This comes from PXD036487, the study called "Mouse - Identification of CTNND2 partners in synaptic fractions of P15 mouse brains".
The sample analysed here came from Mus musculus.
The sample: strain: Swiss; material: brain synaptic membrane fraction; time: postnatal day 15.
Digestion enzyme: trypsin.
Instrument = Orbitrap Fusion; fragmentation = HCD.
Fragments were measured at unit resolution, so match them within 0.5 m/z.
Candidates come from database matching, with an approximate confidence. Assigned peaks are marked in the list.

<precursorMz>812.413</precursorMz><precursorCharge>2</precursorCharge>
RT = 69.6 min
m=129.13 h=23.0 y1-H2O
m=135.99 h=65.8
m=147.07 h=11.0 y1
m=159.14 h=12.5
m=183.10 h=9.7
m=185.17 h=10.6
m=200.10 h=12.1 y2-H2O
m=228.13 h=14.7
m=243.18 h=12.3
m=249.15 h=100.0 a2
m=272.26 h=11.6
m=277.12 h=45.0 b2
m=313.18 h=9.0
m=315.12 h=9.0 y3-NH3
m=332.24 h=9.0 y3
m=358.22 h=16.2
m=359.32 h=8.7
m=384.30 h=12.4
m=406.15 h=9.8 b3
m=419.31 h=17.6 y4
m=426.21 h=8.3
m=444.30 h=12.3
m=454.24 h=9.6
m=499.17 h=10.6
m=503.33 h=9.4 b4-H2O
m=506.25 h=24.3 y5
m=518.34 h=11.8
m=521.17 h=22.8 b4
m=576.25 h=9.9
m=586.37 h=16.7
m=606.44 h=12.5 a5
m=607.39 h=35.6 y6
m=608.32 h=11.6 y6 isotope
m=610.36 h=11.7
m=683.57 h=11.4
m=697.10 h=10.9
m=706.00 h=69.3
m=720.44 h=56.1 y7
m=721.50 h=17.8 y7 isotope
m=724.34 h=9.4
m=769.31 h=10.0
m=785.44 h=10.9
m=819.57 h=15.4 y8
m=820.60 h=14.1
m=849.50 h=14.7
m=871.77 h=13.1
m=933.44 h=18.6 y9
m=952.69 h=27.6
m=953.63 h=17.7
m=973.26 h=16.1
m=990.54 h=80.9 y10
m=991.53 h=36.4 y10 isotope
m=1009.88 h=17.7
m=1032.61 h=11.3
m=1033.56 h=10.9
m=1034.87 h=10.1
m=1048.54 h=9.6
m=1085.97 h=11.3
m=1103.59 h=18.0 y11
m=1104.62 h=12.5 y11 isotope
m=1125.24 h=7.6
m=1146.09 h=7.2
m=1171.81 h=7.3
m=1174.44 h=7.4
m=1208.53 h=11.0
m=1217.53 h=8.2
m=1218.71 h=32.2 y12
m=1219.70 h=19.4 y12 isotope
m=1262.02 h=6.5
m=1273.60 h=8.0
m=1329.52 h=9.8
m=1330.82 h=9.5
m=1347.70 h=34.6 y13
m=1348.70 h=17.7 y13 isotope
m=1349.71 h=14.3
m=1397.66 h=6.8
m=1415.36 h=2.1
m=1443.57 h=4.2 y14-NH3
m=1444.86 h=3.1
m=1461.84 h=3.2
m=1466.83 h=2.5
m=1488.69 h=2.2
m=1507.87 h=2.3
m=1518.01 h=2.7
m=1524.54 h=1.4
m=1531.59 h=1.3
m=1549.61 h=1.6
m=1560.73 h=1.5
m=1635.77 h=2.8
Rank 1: YLEDLGNVLTSSNAK
Probability correct: 99%
Modified residues: none
Elemental formula: C70H114N18O26
Calculated mass: 1622.8152 Da
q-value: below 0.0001
From protein: Acyl-CoA-binding domain-containing protein 5 (Acbd5, A0A2I3BQ50)
Taxon: Mus musculus
Residues the ladder does not order: Y1-L2, N13-A14